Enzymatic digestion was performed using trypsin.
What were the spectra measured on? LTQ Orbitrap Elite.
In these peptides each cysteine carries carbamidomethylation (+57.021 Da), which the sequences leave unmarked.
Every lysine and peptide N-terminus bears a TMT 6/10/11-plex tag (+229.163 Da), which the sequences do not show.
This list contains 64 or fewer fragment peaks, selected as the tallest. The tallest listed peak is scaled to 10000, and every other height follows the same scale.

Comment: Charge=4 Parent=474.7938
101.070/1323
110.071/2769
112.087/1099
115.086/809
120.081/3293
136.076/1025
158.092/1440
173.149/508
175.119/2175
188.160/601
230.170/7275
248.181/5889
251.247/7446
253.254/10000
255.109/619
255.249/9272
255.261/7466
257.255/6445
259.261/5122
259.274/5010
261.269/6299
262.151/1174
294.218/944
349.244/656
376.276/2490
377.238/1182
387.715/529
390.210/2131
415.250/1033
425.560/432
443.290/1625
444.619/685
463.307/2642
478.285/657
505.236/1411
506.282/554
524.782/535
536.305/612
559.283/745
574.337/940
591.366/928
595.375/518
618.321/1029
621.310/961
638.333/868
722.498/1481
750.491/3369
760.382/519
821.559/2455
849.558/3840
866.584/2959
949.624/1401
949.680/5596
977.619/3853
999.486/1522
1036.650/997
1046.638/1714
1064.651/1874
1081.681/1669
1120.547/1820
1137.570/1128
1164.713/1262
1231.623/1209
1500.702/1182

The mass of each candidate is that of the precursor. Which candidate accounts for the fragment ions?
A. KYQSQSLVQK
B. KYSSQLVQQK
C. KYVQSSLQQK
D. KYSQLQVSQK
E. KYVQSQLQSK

Option E. Series b and y, matched ions: 3 for A, 3 for B, 6 for C, 4 for D and 8 for E.

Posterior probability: 90%
Marked peaks: imm Q 101.070, imm Y 136.076, intact tag 230.170, b1²⁺ 294.218, y1 376.276, y2 463.307, y3-NH3 574.337, y3 591.366, a2 722.498, b2 750.491, a3 821.559, b3 849.558, a4 949.624, b4 977.619, a5 1036.650, b5-H2O 1046.638, b5 1064.651